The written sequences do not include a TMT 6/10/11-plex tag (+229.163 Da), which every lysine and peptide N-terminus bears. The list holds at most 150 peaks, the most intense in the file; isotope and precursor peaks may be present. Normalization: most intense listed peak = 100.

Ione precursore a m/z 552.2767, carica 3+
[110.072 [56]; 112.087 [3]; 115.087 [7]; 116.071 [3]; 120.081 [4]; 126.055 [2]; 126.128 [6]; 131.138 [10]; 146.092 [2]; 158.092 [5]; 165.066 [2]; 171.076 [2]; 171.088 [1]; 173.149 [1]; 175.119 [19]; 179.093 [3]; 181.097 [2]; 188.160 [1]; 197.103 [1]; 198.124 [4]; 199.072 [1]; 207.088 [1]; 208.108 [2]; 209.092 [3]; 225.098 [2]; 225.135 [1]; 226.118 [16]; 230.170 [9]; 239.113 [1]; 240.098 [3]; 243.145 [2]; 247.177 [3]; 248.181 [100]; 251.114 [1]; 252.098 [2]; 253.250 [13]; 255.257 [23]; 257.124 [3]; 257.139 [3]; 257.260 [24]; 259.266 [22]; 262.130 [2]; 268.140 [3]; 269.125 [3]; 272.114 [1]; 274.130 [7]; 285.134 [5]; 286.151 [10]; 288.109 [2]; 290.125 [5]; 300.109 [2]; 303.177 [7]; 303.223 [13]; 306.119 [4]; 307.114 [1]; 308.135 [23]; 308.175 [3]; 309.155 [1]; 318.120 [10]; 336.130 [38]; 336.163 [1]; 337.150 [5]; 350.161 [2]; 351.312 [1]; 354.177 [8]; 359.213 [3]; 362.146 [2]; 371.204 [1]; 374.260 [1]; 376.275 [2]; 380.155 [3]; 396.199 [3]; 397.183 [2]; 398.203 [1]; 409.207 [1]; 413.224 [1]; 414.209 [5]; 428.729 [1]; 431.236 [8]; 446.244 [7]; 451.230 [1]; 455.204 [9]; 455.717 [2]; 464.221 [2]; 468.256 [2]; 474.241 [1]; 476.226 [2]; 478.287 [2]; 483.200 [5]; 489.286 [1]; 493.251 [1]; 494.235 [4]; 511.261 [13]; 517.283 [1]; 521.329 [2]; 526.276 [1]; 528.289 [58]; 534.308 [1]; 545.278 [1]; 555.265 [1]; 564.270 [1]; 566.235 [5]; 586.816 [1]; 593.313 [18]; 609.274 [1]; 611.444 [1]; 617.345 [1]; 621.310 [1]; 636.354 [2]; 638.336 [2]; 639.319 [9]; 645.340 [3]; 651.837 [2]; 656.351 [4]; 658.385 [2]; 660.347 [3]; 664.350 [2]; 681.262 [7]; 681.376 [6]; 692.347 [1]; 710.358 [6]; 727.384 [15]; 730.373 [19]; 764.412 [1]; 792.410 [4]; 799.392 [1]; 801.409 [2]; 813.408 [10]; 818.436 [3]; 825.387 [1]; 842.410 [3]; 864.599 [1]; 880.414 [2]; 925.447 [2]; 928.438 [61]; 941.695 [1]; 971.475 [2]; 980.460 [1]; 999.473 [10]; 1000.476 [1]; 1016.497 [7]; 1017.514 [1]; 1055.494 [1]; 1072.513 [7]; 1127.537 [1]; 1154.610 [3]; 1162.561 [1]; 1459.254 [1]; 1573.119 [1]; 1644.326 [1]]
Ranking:
1. Q[Ammonia-loss]SHFTDAQPQQR: 70%
Precursor neutral mass: 1653.808 Da
Peak assignments: 110.072 = imm H, 112.087 = imm R-NH3, 120.081 = imm F, 126.128 = reporter, 131.138 = reporter, 158.092 = y1-NH3, 175.119 = y1, 230.170 = intact tag, 286.151 = y2-NH3, 303.177 = y2, 354.177 = internal-QPQ, 398.203 = b5-H2O++, 413.224 = y3-H2O, 414.209 = y3-NH3, 431.236 = y3, 455.717 = b6-H2O++, 511.261 = y4-NH3, 528.289 = y4, 555.265 = b8-H2O++, 564.270 = b8++, 639.319 = y5-NH3, 656.351 = y5, 710.358 = y6-NH3, 727.384 = y6, 813.408 = b5, 825.387 = y7-NH3, 842.410 = y7, 925.447 = y8-H2O, 928.438 = b6, 971.475 = a7, 999.473 = b7, 1000.476 = b7 13C, 1072.513 = y9-H2O, 1127.537 = b8

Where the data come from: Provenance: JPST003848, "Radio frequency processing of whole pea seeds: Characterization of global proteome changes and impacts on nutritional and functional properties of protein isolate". This one is from Lathyrus oleraceus subsp. oleraceus. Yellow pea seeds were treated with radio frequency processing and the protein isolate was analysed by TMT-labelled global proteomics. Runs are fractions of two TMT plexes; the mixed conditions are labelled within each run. Sample details: material: seed protein isolate. The peptides result from digestion with trypsin. Data were collected on Q Exactive.